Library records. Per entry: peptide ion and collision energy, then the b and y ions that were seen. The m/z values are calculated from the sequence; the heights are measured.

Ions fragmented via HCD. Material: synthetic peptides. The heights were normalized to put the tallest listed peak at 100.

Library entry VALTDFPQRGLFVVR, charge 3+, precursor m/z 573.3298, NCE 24
171.113 40 b2
284.197 9 b3
385.245 4 b4
500.271 2 b5
520.324 2 y4
536.325 15 y9(2+)
609.859 24 y10(2+)
667.372 32 y11(2+)
717.896 75 y12(2+)
722.901 1 b13(2+)
774.438 100 y13(2+)
809.957 35 y14(2+)

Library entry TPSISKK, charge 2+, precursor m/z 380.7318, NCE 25
147.113 9 y1
199.108 16 b2
275.208 2 y2
281.682 4 y5(2+)
286.140 2 b3
330.208 100 y6(2+)
362.240 10 y3
399.224 1 b4
475.324 8 y4
486.256 1 b5
562.356 48 y5
614.351 4 b6
659.409 19 y6

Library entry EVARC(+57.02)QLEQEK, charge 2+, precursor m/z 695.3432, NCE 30
147.113 40 y1
229.118 5 b2
276.155 33 y2
404.214 25 y3
456.257 5 b4
493.740 14 b8(2+)
533.257 23 y4
557.769 5 b9(2+)
581.288 7 y9(2+)
616.287 5 b5
622.290 7 b10(2+)
630.822 27 y10(2+)
646.341 5 y5
744.346 33 b6
857.430 49 b7
986.472 100 b8
1114.531 59 b9
1161.568 7 y9
1243.574 52 b10

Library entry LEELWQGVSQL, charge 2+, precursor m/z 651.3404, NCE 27
132.102 25 y1
243.134 87 b2
260.160 31 y2
347.193 79 y3
372.177 100 b3
446.261 4 y4
485.261 58 b4
503.282 37 y5
631.341 57 y6
671.340 43 b5
799.398 43 b6
817.420 28 y7
856.420 40 b7
930.504 5 y8
955.488 37 b8
1042.520 9 b9
1170.579 6 b10

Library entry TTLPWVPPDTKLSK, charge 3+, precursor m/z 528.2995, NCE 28
147.113 2 y1
203.103 20 b2
234.145 2 y2
288.689 12 y5(2+)
316.187 2 b3
347.229 2 y3
394.729 4 y7(2+)
413.239 2 b4
443.256 100 y8(2+)
492.790 5 y9(2+)
576.372 4 y5
585.830 3 y10(2+)
599.319 6 b5
634.356 57 y11(2+)
690.898 13 y12(2+)
691.398 12 y6
698.387 4 b6
788.451 18 y7
885.504 87 y8
984.572 12 y9
1170.652 2 y10

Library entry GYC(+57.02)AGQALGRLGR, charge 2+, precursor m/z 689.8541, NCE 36
175.119 71 y1
221.092 31 b2
232.140 25 y2
345.224 40 y3
371.738 6 y7(2+)
381.123 100 b3
435.767 14 y8(2+)
452.160 6 b4
464.278 27 y9(2+)
499.796 30 y10(2+)
509.181 13 b5
558.347 14 y5
579.812 81 y11(2+)
661.343 21 y12(2+)
671.431 13 y6
708.277 10 b7
742.468 19 y7
870.527 5 y8
927.548 35 y9
998.585 25 y10
1034.484 22 b10
1158.616 12 y11
1204.589 23 b12

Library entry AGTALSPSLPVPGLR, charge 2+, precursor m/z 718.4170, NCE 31
175.119 3 y1
230.114 5 b3
301.151 8 b4
414.235 6 b5
442.277 18 y4
468.287 4 y9(2+)
501.267 5 b6
638.398 29 y6
751.482 3 y7
838.515 5 y8
935.567 100 y9
1022.599 54 y10
1135.683 16 y11
1206.720 1 y12

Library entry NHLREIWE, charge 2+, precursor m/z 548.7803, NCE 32
148.060 26 y1
252.109 60 b2
325.672 36 b5(2+)
334.140 26 y2
365.193 10 b3
382.214 33 b6(2+)
475.254 21 b7(2+)
491.759 28 y7(2+)
521.294 5 b4
650.337 42 b5
732.367 41 y5
763.421 79 b6
845.452 100 y6
949.500 11 b7

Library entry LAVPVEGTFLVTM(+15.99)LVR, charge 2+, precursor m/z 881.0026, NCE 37
175.119 29 y1
185.128 100 b2
274.187 10 y2
284.197 10 b3
381.250 10 b4
387.271 10 y3
534.307 3 y4
635.354 33 y5
734.423 33 y6
847.507 36 y7
994.575 39 y8
1095.623 16 y9
1152.645 49 y10
1281.687 67 y11
1380.755 16 y12
1477.808 32 y13

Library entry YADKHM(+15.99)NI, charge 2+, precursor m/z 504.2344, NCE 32
132.102 23 y1
235.108 86 b2
246.145 31 y2
308.148 9 b5(2+)
329.671 8 y5(2+)
350.135 25 b3
381.666 27 b6(2+)
387.184 29 y6(2+)
393.180 25 y3
422.703 81 y7(2+)
438.687 60 b7(2+)
478.230 15 b4
530.239 57 y4
615.289 19 b5
658.334 42 y5
762.324 19 b6
773.361 100 y6
844.398 92 y7